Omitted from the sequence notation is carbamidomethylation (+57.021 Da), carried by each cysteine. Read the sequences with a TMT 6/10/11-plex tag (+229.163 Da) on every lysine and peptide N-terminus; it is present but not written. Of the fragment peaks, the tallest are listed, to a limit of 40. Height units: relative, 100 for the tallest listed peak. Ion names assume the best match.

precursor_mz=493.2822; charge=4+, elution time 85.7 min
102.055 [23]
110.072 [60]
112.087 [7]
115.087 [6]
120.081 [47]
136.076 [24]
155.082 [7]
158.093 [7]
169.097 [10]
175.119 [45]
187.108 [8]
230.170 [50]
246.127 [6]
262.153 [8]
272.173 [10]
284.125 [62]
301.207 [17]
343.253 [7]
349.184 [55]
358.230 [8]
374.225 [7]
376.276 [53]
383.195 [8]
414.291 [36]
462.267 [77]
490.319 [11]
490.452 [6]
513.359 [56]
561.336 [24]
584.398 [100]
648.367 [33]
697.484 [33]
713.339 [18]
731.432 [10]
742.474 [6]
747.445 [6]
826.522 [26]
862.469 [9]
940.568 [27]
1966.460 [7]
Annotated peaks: 175.12 is y(1); 262.15 is y(2); 349.18 is y(3); 462.27 is y(4); 561.34 is y(5); 648.37 is y(6); 747.45 is y(7); 374.23 is y(7)²⁺; 862.47 is y(8); 301.21 is b(1); 414.29 is b(2); 513.36 is b(3); 584.40 is b(4); 697.48 is b(5); 826.52 is b(6); 940.57 is b(7); 158.09 is y(1)-NH3; 169.10 is internal PA; 187.11 is internal VS; 284.13 is internal PAD; 383.20 is internal PADV; 102.06 is immonium E; 112.09 is immonium R-NH3; 230.17 is cleaved tag
Peptide: AIVAIENPADVSVISSR
Probability correct: 99%
Molecular formula: C83[13C]4H149N22[15N]O28; Calculated mass: 1969.1047 Da; Precursor error: -2.5 ppm; Share of listed intensity explained: 72%; Protein: Small ribosomal subunit protein uS2 (Rpsa, P14206); Location: 64-80

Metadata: The sample originates from Mus musculus. Conditions of this sample: material: bone marrow myeloid progenitor cells (Lineage- Sca1- Kit+); genotypes mixed: control (Elp3 floxed) and Elp3-deficient (Elp3 floxed vav-iCre), 3 each. Protease: trypsin. Instrument = Q Exactive.